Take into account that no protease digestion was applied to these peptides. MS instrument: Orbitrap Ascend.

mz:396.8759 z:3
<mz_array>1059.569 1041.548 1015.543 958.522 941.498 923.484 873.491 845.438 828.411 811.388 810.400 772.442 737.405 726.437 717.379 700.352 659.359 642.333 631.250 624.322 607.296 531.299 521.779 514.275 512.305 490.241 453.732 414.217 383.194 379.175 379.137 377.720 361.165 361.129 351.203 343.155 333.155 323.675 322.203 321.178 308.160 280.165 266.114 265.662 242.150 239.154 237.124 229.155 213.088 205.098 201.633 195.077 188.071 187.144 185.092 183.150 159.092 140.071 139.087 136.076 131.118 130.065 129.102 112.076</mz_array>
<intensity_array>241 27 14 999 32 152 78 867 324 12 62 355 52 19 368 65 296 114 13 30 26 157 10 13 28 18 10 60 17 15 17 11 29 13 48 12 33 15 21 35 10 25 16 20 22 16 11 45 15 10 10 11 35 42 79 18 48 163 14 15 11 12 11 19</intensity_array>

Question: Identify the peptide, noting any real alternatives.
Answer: ETLQARREW - very high, 99%

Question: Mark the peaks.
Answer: 159.09 -> Imm-W | 205.10 -> y1 | 213.09 -> b2-H2O | 242.15 -> int(LQ) | 323.68 -> y4^2 | 414.22 -> y6-H2O^2 | 490.24 -> y3 | 512.31 -> int(QARR) | 521.78 -> y8-NH3^2 | 700.35 -> y5-NH3 | 717.38 -> y5 | 828.41 -> y6-NH3 | 845.44 -> y6 | 941.50 -> y7-NH3 | 958.52 -> y7 | 1059.57 -> y8

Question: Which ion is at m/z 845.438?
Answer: m/z 845.438 is y6: the last 6 residues (QARREW), charge 1+.

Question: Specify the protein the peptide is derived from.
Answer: LINE-1 retrotransposable element ORF1 protein (L1RE1, Q9UN81), residues 256 to 264.

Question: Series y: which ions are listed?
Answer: y1, y3, y4, y5, y6, y7 and y8.

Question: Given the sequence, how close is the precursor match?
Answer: Theory gives m/z 396.8755; the error is then +1.0 ppm.